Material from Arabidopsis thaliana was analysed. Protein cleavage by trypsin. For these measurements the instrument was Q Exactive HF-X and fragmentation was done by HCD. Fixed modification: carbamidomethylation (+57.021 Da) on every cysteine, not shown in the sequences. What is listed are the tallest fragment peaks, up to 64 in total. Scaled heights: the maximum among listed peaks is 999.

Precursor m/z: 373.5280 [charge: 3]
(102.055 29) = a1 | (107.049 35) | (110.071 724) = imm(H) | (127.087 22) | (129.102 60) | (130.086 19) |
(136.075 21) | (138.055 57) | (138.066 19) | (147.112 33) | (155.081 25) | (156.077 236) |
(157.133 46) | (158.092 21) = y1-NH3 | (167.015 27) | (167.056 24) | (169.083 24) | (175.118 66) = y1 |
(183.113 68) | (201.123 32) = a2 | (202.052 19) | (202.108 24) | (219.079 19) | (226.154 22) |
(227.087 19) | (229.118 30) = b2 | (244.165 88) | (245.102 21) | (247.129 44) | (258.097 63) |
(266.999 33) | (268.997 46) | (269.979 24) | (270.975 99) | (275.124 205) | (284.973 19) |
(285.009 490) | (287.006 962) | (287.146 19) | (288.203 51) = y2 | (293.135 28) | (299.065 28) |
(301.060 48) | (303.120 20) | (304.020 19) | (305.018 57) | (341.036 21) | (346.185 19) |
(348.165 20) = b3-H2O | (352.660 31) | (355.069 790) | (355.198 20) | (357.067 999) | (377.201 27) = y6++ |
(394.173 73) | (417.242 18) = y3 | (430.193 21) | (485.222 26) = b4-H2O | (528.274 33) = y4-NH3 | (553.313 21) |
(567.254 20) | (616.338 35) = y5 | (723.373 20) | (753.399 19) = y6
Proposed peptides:
* EVHHAQEIR [99%]
Formula: C47H75N17O15
Theoretical neutral mass: 1117.5629 Da
Mass error: -0.6 ppm
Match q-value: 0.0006
Measured neutral mass: 1117.562 Da